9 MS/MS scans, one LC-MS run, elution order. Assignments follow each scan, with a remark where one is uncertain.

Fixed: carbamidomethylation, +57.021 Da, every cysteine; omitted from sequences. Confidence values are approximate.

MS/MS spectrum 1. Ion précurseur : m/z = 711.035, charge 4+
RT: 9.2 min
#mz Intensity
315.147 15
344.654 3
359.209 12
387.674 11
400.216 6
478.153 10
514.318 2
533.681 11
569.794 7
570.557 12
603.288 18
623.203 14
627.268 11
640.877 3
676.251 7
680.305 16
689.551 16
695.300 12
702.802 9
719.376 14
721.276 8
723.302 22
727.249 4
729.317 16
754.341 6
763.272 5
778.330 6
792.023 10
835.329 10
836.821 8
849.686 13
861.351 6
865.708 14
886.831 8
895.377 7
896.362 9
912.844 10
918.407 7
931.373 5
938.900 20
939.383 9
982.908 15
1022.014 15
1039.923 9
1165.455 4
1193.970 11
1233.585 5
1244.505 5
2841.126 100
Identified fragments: 387.674 -> y6^2; 676.251 -> b6; 763.272 -> b7; 778.330 -> y14-17^2; 861.351 -> y7; 895.377 -> y16^2; 931.373 -> y8-17; 938.900 -> y17^2; 1039.923 -> y19^2; 1244.505 -> y11-18; 2841.126 -> p
First choice: SHACGYSN(+0.98)SSGCGRPQN(+0.98)ASSSCQSHR
Conf.: very low, 20%
Could also be: SHACGYSN(+0.98)SSGCGRPQ(+0.98)NASSSCQSHR (very low, 15%); SHACGYSNSSGCGRPQ(+0.98)N(+0.98)ASSSCQSHR (very low, 5%)

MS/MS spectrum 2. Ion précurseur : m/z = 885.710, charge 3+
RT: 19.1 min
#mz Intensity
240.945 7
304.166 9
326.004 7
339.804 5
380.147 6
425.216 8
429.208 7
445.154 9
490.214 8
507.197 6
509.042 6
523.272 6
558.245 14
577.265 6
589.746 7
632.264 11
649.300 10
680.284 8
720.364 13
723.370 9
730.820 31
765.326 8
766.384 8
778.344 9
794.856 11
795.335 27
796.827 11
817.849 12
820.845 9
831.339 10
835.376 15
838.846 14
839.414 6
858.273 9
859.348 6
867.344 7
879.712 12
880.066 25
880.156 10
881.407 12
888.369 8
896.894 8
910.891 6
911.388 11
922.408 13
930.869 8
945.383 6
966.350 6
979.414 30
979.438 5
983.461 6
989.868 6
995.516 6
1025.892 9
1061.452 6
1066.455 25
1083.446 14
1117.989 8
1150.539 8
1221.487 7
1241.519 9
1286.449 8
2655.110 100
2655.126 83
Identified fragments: 304.166 -> y2; 380.147 -> internal YES; 425.216 -> b4; 429.208 -> internal SPSR(+0.98); 490.214 -> y9^2; 577.265 -> y4; 589.746 -> y11-17^2; 730.820 -> b13^2; 766.384 -> b7; 778.344 -> y6; 795.335 -> b14^2; 835.376 -> y7; 838.846 -> b15^2; 879.712 -> p-18^3; 910.891 -> b17^2; 911.388 -> b17^2 isotope; 922.408 -> y8; 930.869 -> b18-17^2; 945.383 -> y17^2; 979.414 -> y9; 1066.455 -> y10; 1083.446 -> b21^2; 2655.126 -> p
First choice: SHISPSR(+0.98)ESGEEYESGSGSNSWER
Conf.: very low, 35%
Could also be: none close

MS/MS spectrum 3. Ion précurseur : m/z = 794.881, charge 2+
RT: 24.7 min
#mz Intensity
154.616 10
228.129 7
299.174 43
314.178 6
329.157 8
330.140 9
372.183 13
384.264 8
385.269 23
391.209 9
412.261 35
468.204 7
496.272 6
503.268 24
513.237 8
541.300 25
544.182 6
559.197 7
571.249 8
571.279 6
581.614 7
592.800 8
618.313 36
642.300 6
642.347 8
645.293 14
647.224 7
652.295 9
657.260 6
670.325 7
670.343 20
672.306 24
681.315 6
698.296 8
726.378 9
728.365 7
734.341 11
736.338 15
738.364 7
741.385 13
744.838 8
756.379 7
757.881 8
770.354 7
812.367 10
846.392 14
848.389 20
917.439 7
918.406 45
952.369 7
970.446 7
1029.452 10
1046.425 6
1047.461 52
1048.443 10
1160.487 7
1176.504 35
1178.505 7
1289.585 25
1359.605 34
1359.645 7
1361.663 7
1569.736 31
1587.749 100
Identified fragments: 299.174 -> b3; 372.183 -> y3-18; 384.264 -> a4; 412.261 -> b4; 541.300 -> b5; 618.313 -> y5; 642.347 -> a6; 645.293 -> y11^2; 670.343 -> b6; 672.306 -> y12-17^2; 736.338 -> y13-17^2; 741.385 -> b7; 744.838 -> y13^2; 918.406 -> y8; 970.446 -> b9; 1029.452 -> y9-18; 1047.461 -> y9; 1176.504 -> y10; 1289.585 -> y11; 1587.749 -> p
First choice: VQALEEANN(+0.98)DLENK at M+1
Conf.: fairly high, 85%
Could also be: none close

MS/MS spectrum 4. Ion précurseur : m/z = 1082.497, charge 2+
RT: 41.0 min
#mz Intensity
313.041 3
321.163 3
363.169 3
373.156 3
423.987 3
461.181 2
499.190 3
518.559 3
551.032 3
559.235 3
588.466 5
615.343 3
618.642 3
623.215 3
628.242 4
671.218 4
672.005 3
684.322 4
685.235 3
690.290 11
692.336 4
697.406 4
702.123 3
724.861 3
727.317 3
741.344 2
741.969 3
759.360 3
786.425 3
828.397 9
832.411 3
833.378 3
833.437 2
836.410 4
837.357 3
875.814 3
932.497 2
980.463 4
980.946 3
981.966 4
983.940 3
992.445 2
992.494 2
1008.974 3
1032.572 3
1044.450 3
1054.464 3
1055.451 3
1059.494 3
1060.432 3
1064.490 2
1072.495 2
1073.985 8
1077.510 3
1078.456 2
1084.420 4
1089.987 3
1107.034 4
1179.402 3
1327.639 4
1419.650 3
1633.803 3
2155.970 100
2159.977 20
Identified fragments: 373.156 -> b4-17; 690.290 -> b7; 692.336 -> y6; 836.410 -> y8; 837.357 -> b8; 980.463 -> y18^2; 1008.974 -> y19^2; 1073.985 -> p-17^2; 1327.639 -> y12
First choice: FGGQGN(+0.98)QFSYIQSGCQSGIK
Conf.: very low, 35%
Could also be: FGGQ(+0.98)GNQFSYIQSGCQSGIK (very low, 25%); FGGQGNQ(+0.98)FSYIQSGCQSGIK (very low, 15%)

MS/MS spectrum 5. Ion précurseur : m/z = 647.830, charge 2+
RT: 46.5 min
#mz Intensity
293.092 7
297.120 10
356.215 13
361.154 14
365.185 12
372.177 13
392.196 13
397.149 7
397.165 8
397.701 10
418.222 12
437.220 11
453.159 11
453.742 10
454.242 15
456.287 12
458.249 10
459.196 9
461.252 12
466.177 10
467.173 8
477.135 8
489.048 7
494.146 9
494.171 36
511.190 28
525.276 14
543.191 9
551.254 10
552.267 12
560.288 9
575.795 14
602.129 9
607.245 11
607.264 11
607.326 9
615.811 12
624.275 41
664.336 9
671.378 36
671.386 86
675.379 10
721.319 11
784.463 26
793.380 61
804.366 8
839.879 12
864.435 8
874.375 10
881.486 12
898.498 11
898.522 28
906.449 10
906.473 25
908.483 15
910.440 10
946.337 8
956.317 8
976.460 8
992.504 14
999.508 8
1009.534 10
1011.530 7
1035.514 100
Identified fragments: 397.149 -> b4; 461.252 -> y3; 494.171 -> b5-17; 511.190 -> b5; 607.245 -> b6-17; 624.275 -> b6; 671.386 -> y5; 721.319 -> b7; 784.463 -> y6; 881.486 -> y7-17; 898.522 -> y7; 1009.534 -> y8-17
First choice: N(-17.03)NGQNLPLWQK
Conf.: very low, 25%
Could also be: NN(-17.03)GQNLPLWQK (very low, 25%); NNGQ(-17.03)NLPLWQK (very low, 20%); NNGQN(-17.03)LPLWQK (very low, 10%)

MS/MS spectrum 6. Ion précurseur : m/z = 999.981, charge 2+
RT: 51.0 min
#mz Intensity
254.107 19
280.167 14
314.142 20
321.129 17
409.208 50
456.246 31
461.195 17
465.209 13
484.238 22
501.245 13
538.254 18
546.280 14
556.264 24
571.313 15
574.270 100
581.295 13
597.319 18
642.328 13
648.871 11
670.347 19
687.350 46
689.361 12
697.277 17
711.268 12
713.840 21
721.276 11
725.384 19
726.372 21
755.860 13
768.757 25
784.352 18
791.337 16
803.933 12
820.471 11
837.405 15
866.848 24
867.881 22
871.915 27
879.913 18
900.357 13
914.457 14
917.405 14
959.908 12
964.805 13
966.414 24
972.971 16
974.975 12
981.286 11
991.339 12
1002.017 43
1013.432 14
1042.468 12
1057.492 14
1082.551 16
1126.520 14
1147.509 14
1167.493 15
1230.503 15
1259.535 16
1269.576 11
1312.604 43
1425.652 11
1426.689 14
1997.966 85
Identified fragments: 484.238 -> y4; 556.264 -> b5-18; 574.270 -> b5; 597.319 -> y5; 687.350 -> b6; 726.372 -> y6; 837.405 -> y7-18; 917.405 -> b8; 1013.432 -> b9-18; 1082.551 -> y9; 1126.520 -> b10-18; 1312.604 -> y11; 1425.652 -> y12
First choice: ELTTEIDN(+0.98)NIEQ(+0.98)ISSYK
Conf.: very low, 30%
Could also be: ELTTEIDNN(+0.98)IEQ(+0.98)ISSYK (very low, 10%); ELTTEIDN(+0.98)N(+0.98)IEQISSYK (very low, 5%)

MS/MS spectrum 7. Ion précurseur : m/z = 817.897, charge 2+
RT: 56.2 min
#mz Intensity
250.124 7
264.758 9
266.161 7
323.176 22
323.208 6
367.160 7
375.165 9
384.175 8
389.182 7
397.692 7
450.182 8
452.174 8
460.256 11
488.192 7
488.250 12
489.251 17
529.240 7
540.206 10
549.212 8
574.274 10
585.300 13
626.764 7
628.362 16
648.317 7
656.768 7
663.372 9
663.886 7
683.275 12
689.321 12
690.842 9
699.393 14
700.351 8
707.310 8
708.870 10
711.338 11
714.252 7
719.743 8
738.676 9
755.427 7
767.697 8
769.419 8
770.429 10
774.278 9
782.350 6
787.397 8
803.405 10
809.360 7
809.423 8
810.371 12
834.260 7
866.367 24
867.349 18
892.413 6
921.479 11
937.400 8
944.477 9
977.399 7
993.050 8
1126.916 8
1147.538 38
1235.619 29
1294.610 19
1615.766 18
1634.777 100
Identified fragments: 460.256 -> y4; 689.321 -> b5; 700.351 -> y12-18^2; 944.477 -> b8
First choice: QSRWMALADNPSTR at M+2
Conf.: very low, 35%
Could also be: Q(+0.98)SRWMALADNPSTR at M+1 (very low, 10%); QSRWMALADN(+0.98)PSTR at M+1 (very low, 5%)

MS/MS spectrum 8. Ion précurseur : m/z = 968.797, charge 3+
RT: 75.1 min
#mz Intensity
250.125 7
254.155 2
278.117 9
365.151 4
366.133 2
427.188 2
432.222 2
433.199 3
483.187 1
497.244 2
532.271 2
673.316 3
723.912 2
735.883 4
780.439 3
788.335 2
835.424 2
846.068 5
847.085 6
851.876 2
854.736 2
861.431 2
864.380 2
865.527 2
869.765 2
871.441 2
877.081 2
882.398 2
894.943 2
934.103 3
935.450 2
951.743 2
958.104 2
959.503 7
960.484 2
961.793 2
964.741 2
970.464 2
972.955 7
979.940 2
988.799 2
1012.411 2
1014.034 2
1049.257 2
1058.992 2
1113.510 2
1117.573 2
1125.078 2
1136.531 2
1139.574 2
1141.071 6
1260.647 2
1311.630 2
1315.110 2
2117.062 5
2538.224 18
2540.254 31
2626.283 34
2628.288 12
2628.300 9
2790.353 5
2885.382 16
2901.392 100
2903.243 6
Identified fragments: 278.117 -> b2; 365.151 -> b3; 433.199 -> y4; 532.271 -> y5; 788.335 -> b6; 851.876 -> b14^2; 861.431 -> y8; 894.943 -> y16^2; 960.484 -> y9; 972.955 -> b16^2; 1136.531 -> b19^2; 2117.062 -> y19; 2540.254 -> y22; 2790.353 -> y24
First choice: NYSPYYNTIDDLKDQ(+0.98)IVDLTVGNN(+0.98)K
Conf.: very low, 35%
Could also be: NYSPYYNTIDDLKDQ(+0.98)IVDLTVGN(+0.98)NK (very low, 20%); NYSPYYN(+0.98)TIDDLKDQIVDLTVGNN(+0.98)K (very low, 10%); NYSPYYN(+0.98)TIDDLKDQIVDLTVGN(+0.98)NK (very low, 5%)

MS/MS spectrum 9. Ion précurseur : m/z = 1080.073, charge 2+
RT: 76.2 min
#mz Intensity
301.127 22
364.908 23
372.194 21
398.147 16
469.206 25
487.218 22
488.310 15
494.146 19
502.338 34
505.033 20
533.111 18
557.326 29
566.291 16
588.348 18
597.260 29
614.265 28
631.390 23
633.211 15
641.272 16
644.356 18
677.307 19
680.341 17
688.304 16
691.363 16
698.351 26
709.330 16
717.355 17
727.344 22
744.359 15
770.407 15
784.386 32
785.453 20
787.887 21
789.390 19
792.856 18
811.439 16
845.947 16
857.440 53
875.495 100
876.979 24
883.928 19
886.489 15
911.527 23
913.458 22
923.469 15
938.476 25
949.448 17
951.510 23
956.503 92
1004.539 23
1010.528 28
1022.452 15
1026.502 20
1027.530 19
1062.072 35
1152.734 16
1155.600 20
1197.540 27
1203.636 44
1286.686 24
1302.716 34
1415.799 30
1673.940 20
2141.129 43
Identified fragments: 469.206 -> b6-18; 487.218 -> b6; 502.338 -> y4; 744.359 -> b9; 857.440 -> b10; 875.495 -> y7; 938.476 -> b11-18; 956.503 -> b11; 1004.539 -> y8; 1010.528 -> b12-17; 1027.530 -> b12; 1155.600 -> b13; 1203.636 -> y10; 1302.716 -> y11; 1415.799 -> y12
First choice: N(+0.98)GAGVSGSLLVAQEPFELLTR
Conf.: fairly high, 85%
Could also be: none close

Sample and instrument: Derived from Chlamydomonas reinhardtii. The study asks how mitochondrial complex I, including the ferredoxin bridge and carbonic anhydrase domain, is assembled in Chlamydomonas reinhardtii, focusing on the assembly factor NDUFAF3. Mitochondria from a strain with C-terminally 3xFLAG-tagged NDUFAF3 were used for anti-FLAG immunoprecipitations, compared with wild-type mitochondria. Protein G immunoprecipitations with or without TYKY antibodies were also run, and interacting proteins were identified by mass spectrometry. Sample details: material: purified mitochondria; extract: immunoprecipitation eluate. Proteins were digested with trypsin. Spectrometer: Q Exactive.